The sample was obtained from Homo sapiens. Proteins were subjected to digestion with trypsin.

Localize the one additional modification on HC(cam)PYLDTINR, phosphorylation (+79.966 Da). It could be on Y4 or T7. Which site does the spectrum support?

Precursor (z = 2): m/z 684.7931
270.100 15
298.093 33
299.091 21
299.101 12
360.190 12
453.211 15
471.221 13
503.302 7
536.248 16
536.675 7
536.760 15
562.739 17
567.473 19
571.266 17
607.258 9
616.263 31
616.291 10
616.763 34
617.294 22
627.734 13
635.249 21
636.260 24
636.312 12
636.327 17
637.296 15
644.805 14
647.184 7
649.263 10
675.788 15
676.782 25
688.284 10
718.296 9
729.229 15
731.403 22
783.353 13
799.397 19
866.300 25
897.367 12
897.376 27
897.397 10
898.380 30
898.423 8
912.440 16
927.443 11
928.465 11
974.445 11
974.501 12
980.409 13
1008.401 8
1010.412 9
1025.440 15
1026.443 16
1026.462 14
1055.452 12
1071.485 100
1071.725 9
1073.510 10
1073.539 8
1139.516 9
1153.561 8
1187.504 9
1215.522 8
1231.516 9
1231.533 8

The answer is Y4, corresponding to HC(cam)PY(ph)LDTINR. For y4 at 503.302, y6 at 731.403 and b6 at 866.300, Y4 gives a match and placement on T7 gives none.

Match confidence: very strong, 99%
Peak identities: y4 = 503.30, y6 = 731.40, y7 = 974.45, y8 = 1071.49, y8^2 = 536.25, y9 = 1231.52, y9^2 = 616.26, b2 = 298.09, b6 = 866.30, y9-18^2 = 607.26, a2 = 270.10, parent-18^2 = 675.79, y9^2 13C = 616.76